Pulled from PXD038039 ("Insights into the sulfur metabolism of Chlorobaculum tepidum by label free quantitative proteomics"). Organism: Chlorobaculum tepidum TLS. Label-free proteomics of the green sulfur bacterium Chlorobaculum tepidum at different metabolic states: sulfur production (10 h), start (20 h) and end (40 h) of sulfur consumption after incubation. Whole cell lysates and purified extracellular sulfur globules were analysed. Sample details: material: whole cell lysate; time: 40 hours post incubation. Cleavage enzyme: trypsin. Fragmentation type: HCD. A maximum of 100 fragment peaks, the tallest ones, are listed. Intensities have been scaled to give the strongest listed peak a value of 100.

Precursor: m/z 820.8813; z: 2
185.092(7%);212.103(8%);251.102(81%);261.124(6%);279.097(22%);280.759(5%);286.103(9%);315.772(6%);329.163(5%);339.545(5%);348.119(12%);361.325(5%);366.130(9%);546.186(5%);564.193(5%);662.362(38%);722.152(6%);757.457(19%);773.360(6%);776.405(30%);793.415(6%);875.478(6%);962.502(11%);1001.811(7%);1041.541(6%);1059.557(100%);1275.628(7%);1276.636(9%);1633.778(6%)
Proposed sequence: DYSTDPSVNPNYIR
Confidence: 0.99
PTMs: none | Chemical formula: C71H105N19O26 | Calculated mass: 1639.7478 Da | Cleavages seen: 7 of 13 | Protein match: Adenylylsulfate reductase, alpha subunit (apsA, Q8KE27) | Position in protein: 517-530 | Taxon: Chlorobaculum tepidum | Observed mass: 1639.748 Da | Stretches of unproven order: D1-Y2, T4-D5, P10-R14
Peak annotations: 1059.557 y9, 251.102 a2, 662.362 y5, 776.405 y6, 279.097 b2, 348.119 b3-H2O, 962.502 y8, 1276.636 y11 iso1, 366.130 b3, 212.103 NP internal, 185.092 PS internal, 1275.628 y11, 1041.541 y9-H2O, 875.478 y7, 564.193 b5-H2O